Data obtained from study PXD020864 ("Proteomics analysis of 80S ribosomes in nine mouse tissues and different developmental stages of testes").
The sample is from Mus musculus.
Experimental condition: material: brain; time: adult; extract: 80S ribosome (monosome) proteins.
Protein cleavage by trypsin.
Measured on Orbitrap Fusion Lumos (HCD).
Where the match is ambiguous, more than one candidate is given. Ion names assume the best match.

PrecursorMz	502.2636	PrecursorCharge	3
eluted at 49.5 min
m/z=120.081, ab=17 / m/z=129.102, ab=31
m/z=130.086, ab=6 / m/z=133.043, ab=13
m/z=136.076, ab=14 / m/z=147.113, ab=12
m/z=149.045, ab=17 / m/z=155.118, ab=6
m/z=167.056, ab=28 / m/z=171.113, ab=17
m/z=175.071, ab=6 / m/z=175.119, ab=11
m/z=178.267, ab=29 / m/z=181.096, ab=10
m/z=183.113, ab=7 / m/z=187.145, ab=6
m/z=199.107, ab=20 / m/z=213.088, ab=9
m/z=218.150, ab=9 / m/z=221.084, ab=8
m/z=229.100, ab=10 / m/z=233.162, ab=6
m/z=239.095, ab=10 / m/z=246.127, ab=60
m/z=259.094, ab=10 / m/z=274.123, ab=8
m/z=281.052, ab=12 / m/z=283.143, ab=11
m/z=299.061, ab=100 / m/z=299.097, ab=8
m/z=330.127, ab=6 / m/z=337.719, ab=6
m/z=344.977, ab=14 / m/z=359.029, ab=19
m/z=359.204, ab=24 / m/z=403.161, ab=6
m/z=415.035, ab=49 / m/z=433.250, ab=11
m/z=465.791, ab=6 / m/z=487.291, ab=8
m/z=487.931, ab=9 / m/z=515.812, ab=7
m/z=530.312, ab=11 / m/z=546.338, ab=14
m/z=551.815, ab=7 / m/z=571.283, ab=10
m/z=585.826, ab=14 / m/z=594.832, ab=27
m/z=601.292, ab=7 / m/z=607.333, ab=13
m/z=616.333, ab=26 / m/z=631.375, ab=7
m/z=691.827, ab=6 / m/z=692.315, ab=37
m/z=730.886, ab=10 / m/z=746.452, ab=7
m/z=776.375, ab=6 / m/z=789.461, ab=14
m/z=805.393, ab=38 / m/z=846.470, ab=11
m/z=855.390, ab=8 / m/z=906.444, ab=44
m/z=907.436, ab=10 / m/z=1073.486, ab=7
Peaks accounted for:
| m/z | ion |
|---|---|
| 175.119 | y1 |
| 433.250 | y3 |
| 546.338 | y4 |
| 337.719 | y5++ |
| 789.461 | y6 |
| 487.291 | y8++ |
| 551.815 | y9++ |
| 616.333 | y10++ |
| 274.123 | b2 |
| 403.161 | b3 |
| 607.333 | y10-H2O++ |
| 571.283 | b10-H2O++ |
| 133.043 | a1 |
| 246.127 | a2 |
| 330.127 | EEA internal |
Best match: C(cam)IEEAIDKLSK(carb)R (prob. 85%)
PTMs: carbamidomethylation on C1 and carbamylation on K11 | Elemental formula: C62H109N19O22S | Monoisotopic mass: 1503.7715 Da | Precursor mass error: -1.7 ppm | Share of listed intensity explained: 21% | Cleavages seen: 8 of 11 | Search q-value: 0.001 | Measured neutral mass: 1503.769 Da | Residues whose order the peaks leave open: C1-I2, A5-I6, S10-K11